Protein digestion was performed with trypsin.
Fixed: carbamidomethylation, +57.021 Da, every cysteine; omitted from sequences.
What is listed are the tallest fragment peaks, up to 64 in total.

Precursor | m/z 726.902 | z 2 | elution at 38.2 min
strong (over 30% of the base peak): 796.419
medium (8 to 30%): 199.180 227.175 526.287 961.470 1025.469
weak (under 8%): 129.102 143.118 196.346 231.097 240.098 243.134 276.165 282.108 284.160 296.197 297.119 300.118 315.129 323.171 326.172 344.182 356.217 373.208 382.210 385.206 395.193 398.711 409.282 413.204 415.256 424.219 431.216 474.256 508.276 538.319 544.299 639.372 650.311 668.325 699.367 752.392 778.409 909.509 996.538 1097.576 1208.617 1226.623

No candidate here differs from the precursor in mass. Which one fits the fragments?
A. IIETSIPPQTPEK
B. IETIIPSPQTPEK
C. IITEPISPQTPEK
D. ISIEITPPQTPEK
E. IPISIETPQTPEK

IIETSIPPQTPEK (A).

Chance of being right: 99%
Peak assignments: y(7) 796.419; a(2) 199.180; b(2) 227.175; b(5)-H2O 526.287; y(11) 1226.623; y(10) 1097.576; y(7)-H2O 778.409; y(8) 909.509; internal PPQT 424.219; y(6) 699.367; y(3) 373.208; b(3) 356.217; y(9) 996.538; internal IE 243.134; y(4) 474.256; internal PPQ 323.171; internal IETS 431.216; internal IET-H2O 326.172; b(5) 544.299; y(1)-H2O 129.102; internal IET 344.182; b(6)-H2O 639.372; internal PPQTPE 650.311; y(7)^2 398.711; y(11)-H2O 1208.617; internal ET 231.097